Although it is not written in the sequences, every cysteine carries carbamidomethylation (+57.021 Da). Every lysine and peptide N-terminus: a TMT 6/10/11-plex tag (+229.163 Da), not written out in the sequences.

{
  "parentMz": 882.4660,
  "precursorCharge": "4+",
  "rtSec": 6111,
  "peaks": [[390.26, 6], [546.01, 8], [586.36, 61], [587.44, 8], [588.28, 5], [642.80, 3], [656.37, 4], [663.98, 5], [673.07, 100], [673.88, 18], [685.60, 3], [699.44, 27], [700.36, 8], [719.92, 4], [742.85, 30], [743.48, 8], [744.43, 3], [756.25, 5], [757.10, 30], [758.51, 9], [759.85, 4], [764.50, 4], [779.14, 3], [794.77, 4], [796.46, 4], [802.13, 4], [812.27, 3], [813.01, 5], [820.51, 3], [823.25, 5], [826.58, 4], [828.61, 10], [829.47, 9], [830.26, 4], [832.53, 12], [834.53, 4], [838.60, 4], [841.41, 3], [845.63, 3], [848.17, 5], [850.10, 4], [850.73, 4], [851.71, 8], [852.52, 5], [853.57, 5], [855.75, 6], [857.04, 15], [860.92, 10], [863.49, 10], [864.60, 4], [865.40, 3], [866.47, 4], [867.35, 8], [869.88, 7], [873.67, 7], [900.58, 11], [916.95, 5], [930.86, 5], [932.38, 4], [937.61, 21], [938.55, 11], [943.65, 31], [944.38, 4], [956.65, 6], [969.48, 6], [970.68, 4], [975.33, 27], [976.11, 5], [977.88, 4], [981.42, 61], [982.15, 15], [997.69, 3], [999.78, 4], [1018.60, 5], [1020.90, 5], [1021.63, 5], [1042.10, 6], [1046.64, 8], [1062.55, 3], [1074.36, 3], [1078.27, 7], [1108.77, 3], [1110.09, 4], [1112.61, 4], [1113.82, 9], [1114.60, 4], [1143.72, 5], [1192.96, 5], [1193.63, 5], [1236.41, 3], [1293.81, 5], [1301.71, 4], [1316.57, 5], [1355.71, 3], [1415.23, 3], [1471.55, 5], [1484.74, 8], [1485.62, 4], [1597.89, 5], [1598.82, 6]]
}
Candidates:
#1 SPSLSGASAKPAPQSSENAGTSDLELPVSQR - 0.98
Modifications: only the fixed ones | Formula: C143[13C]8H250N40[15N]2O54 | Monoisotopic mass: 3525.8317 Da | Precursor mass error: +0.9 ppm | Intensity explained: 32% | Bonds covered: 11 of 30 | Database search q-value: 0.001 | Protein's organism: Homo sapiens | Residues the ladder does not order: S1-G6, A7-K10, P11-A12, P13-S16, E17-A19, G20-T21, S22-D23, P27-V28, S29-R31
Labelled peaks: 390.26 [y3], 586.36 [y5], 587.44 [y5 iso1], 673.07 [b10²⁺], 699.44 [y6], 700.36 [y6 iso1], 757.10 [b12²⁺], 758.51 [b6], 828.61 [y7], 956.65 [b16²⁺], 1113.82 [b19²⁺], 1143.72 [y10], 1293.81 [b23²⁺], 1301.71 [y12], 1355.71 [y13-NH3]

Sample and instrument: The sample analysed here came from Homo sapiens. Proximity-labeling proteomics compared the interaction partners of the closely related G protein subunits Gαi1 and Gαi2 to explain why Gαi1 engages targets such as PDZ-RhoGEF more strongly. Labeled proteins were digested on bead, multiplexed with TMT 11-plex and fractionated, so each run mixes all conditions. Digestion of the proteins employed trypsin. Recorded with CID fragmentation (instrument: Orbitrap Fusion). The fragment scans are low resolution (about ±0.5 m/z).